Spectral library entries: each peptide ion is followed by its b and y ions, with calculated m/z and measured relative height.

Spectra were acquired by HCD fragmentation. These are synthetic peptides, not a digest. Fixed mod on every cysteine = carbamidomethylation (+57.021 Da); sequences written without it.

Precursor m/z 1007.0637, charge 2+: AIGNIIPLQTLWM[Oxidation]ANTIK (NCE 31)
  147.113   2 (y1)
  185.128   14 (b2)
  242.150   4 (b3)
  260.197   2 (y2)
  356.193   64 (b4)
  361.245   3 (y3)
  469.277   100 (b5)
  475.287   4 (y4)
  546.325   8 (y5)
  582.361   24 (b6)
  611.318   1 (y10^2+)
  667.860   1 (y11^2+)
  679.414   2 (b7)
  693.360   9 (y6)
  716.387   12 (y12^2+)
  772.929   6 (y13^2+)
  792.498   1 (b8)
  879.439   13 (y7)
  920.556   1 (b9)
  992.523   6 (y8)
  1021.604   1 (b10)
  1093.571   10 (y9)
  1221.630   7 (y10)
  1334.714   3 (y11)
  1431.766   96 (y12)
  1544.850   11 (y13)
  1657.935   1 (y14)

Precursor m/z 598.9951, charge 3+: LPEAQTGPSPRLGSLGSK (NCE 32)
  147.113   100 (y1)
  211.144   11 (b2)
  234.145   79 (y2)
  291.166   79 (y3)
  404.250   20 (y4)
  457.775   38 (y9^2+)
  491.282   8 (y5)
  548.304   14 (y6)
  549.817   95 (y11^2+)
  578.328   26 (y12^2+)
  628.852   12 (y13^2+)
  661.388   9 (y7)
  728.399   24 (y15^2+)
  792.921   11 (y16^2+)
  794.404   54 (b8)
  841.447   13 (y17^2+)
  914.542   65 (y9)
  1001.574   20 (y10)

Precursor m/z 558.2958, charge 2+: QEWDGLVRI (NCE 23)
  132.102   45 (y1)
  258.108   37 (b2)
  288.203   56 (y2)
  387.271   38 (y3)
  429.745   40 (y7^2+)
  557.377   87 (y5)
  672.404   87 (y6)
  858.483   100 (y7)